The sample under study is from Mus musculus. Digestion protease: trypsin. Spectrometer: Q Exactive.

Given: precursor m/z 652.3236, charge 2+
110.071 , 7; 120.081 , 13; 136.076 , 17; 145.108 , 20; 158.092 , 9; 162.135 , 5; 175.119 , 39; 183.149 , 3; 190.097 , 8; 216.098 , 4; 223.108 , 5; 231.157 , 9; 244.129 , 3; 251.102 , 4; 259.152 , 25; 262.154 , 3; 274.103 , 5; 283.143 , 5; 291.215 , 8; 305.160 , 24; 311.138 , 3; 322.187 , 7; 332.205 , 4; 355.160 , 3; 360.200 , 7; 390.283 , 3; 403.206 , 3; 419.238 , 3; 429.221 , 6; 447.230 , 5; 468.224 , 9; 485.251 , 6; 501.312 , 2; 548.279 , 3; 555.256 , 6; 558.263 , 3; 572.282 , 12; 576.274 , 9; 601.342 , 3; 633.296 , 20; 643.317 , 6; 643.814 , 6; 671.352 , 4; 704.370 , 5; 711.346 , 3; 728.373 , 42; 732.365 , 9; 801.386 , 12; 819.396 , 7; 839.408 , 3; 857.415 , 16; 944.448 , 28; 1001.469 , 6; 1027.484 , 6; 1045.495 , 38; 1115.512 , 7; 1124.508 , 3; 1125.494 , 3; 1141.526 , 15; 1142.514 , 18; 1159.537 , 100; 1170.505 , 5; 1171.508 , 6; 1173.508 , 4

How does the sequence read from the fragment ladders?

Since the precursor at m/z 652.3236 has charge 2+, its neutral mass is 1302.633 Da.

y series, reading in from the C-terminus, initial value water plus a proton (19.018):
y1 175.119: +156.101 = R
y2 322.187: +147.068 = F
y3 485.251: +163.064 = Y
y4 572.282: +87.031 = S
y5 671.352: +99.070 = V
y6 728.373: +57.021 = G
y7 857.415: +129.042 = E
y8 944.448: +87.033 = S
y9 1045.495: +101.047 = T
From the end of the y ladder to the whole peptide (MH+): 258.14 = N with the terminal +144.10

b series, read from the N-terminus, starting from a proton (1.007):
b1 259.152: +258.145 = N with the terminal +144.10
b2 360.200: +101.048 = T
b3 447.230: +87.030 = S
b4 576.274: +129.044 = E
b5 633.296: +57.022 = G
b6 732.365: +99.069 = V
b7 819.396: +87.031 = S
From: last b ion; to: whole peptide (MH+ - H2O); difference: 466.23 = an open gap

The peptide that matches is (itraq4)-NTSEGVSYFR, with a calculated mass of 1302.633 Da.

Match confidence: high, 99%
Identified fragments: y1 = 175.119 | y2 = 322.187 | y3 = 485.251 | y4 = 572.282 | y5 = 671.352 | y6 = 728.373 | y7 = 857.415 | y8 = 944.448 | y9 = 1045.495 | b1 = 259.152 | b2 = 360.200 | b3 = 447.230 | b4 = 576.274 | b5 = 633.296 | b6 = 732.365 | b7 = 819.396 | y1-17 = 158.092 | y2-17 = 305.160 | y3-17 = 468.224 | y4-17 = 555.256 | y6-17 = 711.346 | y7-18 = 839.408 | y9-18 = 1027.484 | b3-18 = 429.221 | b4-18 = 558.263 | b7-18 = 801.386 | a1 = 231.157 | a2 = 332.205 | a3 = 419.238 | a4 = 548.279 | a6 = 704.370 | precursor-18(2+) = 643.317 | precursor-17(2+) = 643.814 | int SY-28 = 223.108 | int GVS = 244.129 | int SY = 251.102 | int SEG = 274.103 | int YF-28 = 283.143 | int YF = 311.138 | imm F = 120.081 | imm Y = 136.076 | whole tag = 145.108